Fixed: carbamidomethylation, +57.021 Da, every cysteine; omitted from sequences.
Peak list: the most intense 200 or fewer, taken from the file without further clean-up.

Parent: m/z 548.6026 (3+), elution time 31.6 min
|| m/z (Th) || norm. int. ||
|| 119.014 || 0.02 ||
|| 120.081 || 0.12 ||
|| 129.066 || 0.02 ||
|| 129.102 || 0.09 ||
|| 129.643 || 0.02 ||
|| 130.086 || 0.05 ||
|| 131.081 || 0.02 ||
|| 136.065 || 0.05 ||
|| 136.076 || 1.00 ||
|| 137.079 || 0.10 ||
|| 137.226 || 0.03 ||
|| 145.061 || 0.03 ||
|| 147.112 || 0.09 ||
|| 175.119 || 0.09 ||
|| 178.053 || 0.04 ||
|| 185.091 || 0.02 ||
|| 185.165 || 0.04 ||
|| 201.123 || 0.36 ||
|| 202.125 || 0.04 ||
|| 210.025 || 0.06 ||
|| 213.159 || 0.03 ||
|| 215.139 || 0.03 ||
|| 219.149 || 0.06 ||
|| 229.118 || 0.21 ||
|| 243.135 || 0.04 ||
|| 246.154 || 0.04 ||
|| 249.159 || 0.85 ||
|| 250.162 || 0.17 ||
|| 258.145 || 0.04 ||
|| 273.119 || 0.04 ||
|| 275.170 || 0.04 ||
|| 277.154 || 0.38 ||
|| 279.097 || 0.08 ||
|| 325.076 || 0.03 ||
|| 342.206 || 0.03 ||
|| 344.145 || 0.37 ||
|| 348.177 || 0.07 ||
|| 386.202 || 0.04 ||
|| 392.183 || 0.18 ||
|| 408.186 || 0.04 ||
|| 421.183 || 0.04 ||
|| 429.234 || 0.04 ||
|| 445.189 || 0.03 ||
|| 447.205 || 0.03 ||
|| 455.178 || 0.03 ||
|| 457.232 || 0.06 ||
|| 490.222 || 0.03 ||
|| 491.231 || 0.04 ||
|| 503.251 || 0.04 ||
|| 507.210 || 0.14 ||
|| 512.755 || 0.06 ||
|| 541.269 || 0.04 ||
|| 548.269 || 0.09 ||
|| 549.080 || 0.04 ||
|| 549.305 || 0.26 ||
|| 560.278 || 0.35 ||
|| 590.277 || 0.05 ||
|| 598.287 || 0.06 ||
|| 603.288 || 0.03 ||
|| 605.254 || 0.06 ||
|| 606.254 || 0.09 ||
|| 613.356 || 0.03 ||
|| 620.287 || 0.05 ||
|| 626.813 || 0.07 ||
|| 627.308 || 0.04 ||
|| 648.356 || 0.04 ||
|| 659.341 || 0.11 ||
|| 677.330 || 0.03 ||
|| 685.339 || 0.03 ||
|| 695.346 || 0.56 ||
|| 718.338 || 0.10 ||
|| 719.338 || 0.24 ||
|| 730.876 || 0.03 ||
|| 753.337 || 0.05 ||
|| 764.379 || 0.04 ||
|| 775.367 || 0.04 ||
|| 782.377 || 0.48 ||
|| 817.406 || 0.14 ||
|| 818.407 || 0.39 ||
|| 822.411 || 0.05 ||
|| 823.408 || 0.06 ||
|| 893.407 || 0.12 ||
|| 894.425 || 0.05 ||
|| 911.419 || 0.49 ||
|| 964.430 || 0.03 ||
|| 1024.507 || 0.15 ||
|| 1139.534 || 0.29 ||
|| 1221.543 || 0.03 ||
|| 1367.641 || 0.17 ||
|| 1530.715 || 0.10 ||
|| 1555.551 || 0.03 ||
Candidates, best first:
1. LYDLDIESPGHEQK - 0.99
Error: +1.3 ppm | Matched intensity: 67% | Cleavages seen: 12 of 13 | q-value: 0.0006 | Neutral mass: 1642.786 Da | Residues whose order the peaks leave open: H11-E12
Peak annotations:
m/z 136.076: Imm-Y
m/z 249.159: a2
m/z 695.346: y6
m/z 911.419: y8
m/z 782.377: y7
m/z 277.154: b2
m/z 344.145: internal DLD
m/z 201.123: internal DL-CO
m/z 1139.534: y10
m/z 229.118: internal DL
m/z 392.183: b3
m/z 250.162: a2 iso1
m/z 1367.641: y12
m/z 1024.507: y9
m/z 507.210: internal YDLD
m/z 893.407: y8-H2O
m/z 1530.715: y13
m/z 137.079: Imm-Y iso1
m/z 129.102: y1-H2O
m/z 147.112: y1
m/z 279.097: internal YD
m/z 626.813: y11^2
m/z 348.177: y6^2
m/z 598.287: y5
m/z 512.755: y9^2
m/z 130.086: y1-NH3
m/z 620.287: b5
m/z 243.135: internal IE
m/z 541.269: y4
m/z 764.379: y7-H2O
m/z 421.183: internal PGHE
m/z 202.125: internal DL-CO iso1
m/z 275.170: y2
m/z 258.145: y2-NH3
m/z 386.202: y3-H2O
m/z 677.330: y6-H2O
m/z 445.189: internal DIES
m/z 447.205: y8-H2O^2
m/z 215.139: internal IE-CO
m/z 185.091: internal SP

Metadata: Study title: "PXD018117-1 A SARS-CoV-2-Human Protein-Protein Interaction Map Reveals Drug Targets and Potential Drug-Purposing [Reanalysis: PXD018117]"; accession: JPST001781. Affinity-purification mass spectrometry was used to map physical interactions between 26 SARS-CoV-2 proteins, used as baits, and human host proteins in cultured human cells, to find druggable host factors. Proteins were subjected to digestion with trypsin. The instrument was Q Exactive Plus.